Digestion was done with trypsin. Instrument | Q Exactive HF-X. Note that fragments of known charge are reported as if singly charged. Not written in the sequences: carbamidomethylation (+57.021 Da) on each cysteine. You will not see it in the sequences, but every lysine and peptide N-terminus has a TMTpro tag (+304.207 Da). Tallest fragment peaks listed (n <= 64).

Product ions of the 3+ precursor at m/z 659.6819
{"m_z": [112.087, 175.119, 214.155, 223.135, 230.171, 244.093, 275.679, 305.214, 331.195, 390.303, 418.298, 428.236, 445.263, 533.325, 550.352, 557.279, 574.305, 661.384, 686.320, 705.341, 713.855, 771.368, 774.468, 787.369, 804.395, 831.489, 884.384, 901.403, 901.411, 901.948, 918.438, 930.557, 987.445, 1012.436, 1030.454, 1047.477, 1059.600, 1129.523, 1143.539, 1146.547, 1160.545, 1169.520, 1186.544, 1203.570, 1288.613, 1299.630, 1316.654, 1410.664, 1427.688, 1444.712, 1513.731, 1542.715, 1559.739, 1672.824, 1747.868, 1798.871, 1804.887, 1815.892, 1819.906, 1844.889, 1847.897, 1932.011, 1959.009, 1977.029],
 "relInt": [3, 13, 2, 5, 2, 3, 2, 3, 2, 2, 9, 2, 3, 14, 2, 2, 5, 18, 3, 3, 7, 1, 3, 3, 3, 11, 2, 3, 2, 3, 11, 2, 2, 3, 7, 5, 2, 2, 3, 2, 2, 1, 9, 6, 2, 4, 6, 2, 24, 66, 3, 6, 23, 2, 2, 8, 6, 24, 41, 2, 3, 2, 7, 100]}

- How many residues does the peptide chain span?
  It has 14 residues.

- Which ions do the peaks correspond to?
  175.119 y1; 445.263 y3; 223.135 y3++; 574.305 y4; 804.395 y6; 918.438 y7; 1047.477 y8; 1146.547 y9; 1203.570 y10; 1316.654 y11; 1444.712 y12; 1559.739 y13; 418.298 b1; 533.325 b2; 661.384 b3; 774.468 b4; 831.489 b5; 930.557 b6; 1059.600 b7; 428.236 y3-NH3; 557.279 y4-NH3; 686.320 y5-NH3; 787.369 y6-NH3; 901.411 y7-NH3; 1030.454 y8-NH3; 1129.523 y9-NH3; 1186.544 y10-NH3; 1299.630 y11-NH3; 1427.688 y12-NH3; 713.855 y12-H2O++; 1542.715 y13-NH3; 771.368 y13-H2O++; 390.303 a1; 1977.029 parent; 244.093 internal-N(deam)Q; 112.087 imm. R-NH3; 305.214 whole tag

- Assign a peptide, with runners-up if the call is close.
  LN(deam)QIGVENTEENRR - secure